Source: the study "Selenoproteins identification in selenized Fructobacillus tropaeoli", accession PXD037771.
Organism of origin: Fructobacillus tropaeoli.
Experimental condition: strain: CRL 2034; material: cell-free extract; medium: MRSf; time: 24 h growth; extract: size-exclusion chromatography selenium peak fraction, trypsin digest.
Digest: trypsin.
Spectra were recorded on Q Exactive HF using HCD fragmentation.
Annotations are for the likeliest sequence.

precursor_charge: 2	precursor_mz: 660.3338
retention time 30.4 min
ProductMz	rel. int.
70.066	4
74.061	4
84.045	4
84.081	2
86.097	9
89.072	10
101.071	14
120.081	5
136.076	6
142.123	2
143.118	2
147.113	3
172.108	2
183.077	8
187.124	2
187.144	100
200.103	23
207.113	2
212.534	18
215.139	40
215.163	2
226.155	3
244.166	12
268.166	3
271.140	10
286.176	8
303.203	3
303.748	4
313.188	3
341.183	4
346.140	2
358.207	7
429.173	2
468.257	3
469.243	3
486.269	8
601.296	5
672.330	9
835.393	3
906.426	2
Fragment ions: y1 +K 147.113 | y2 +P 244.166 | y3 +N 358.207 | y4 +Q 486.269 | y5 +D 601.296 | y6 +A 672.330 | y7 +Y 835.393 | y8 +A 906.426 | b2 +TI 215.139 | b3 +A 286.176 | y2-H2O 226.155 | y3-NH3 341.183 | y4-H2O 468.257 | y4-NH3 469.243 | b3-H2O 268.166 | a1 74.061 | a2 187.144 | int. AQ-CO 172.108 | int. AQ 200.103 | int. AQA 271.140 | int. IAQ 313.188 | int. ADQN 429.173 | immonium P 70.066 | immonium Q-NH3 84.045 | immonium K-NH3 84.081 | immonium L/I 86.097 | immonium Q 101.071 | immonium Y 136.076
Interpretation: TIAQAYADQNPK
P(correct): 99%
Elemental formula: C57H90N16O20
Precursor error: +1.0 ppm
Bond coverage: 10 of 11
Measured neutral mass: 1318.653 Da
Stretches of unproven order: T1-I2